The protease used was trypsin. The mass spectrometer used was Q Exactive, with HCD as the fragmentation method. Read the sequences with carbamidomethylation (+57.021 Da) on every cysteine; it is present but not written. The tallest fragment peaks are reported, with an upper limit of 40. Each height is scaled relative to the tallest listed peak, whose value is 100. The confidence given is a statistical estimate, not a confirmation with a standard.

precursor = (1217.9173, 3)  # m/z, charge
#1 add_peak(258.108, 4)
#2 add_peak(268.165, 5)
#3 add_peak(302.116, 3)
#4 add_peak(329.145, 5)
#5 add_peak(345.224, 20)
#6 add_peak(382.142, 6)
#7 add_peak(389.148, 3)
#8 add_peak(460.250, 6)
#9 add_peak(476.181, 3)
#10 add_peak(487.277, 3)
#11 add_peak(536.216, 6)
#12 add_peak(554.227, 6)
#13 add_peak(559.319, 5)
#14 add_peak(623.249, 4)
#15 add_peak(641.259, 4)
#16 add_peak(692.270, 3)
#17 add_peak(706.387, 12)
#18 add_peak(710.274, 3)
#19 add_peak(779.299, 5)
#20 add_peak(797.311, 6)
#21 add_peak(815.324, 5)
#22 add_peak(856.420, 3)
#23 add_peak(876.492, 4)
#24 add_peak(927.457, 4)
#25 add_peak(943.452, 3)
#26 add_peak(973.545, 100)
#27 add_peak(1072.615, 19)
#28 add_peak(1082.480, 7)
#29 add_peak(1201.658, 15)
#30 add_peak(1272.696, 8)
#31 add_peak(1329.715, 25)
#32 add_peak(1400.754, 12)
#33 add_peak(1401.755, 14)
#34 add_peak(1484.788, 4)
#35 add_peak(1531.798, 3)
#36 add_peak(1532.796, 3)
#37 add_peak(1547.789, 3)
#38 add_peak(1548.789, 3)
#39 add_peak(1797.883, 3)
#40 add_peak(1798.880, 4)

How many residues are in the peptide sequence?
The peptide has 35 residues.

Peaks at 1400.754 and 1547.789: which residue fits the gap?
The gap amounts to 147.035; the matching residue is methionine (M) with oxidation at residue mass 147.035.

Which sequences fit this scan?
YAM[Oxidation]TASSSPGISLMQEALSYM[Oxidation]AGAEVPGLFVDAVR
Probability correct: 90%
Runners-up: YAM[Oxidation]TASSSPGISLM[Oxidation]QEALSYMAGAEVPGLFVDAVR (10%)

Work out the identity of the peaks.
258.108  internal-QE
268.165  internal-PGI
329.145  internal-QEA
345.224  y3
382.142  b3
389.148  internal-MQE
460.250  y4
487.277  y9++
536.216  b5-H2O
554.227  b5
559.319  y5
623.249  b6-H2O
641.259  b6
706.387  y6
710.274  b7-H2O
797.311  b8-H2O
815.324  b8
876.492  y8
973.545  y9
1072.615  y10
1082.480  b11
1201.658  y11
1272.696  y12
1329.715  y13
1400.754  y14
1401.755  y14 isotope
1547.789  y15
1548.789  y15 isotope
1797.883  y17
1798.880  y17 isotope

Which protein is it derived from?
Ketoisovalerate oxidoreductase subunit VorB (VOR) (2-oxoisovalerate oxidoreductase beta chain) (2-oxoisovalerate ferredoxinreductase subunit beta) (COPRO5265_0785, B5Y8N5, Coprothermobacter proteolyticus), residues 73 to 107.

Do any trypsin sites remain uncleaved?
No missed cleavages.

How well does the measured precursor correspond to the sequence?
Expected m/z 1217.9175; deviation -0.2 ppm.

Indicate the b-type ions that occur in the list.
b3, b5, b6, b8 and b11.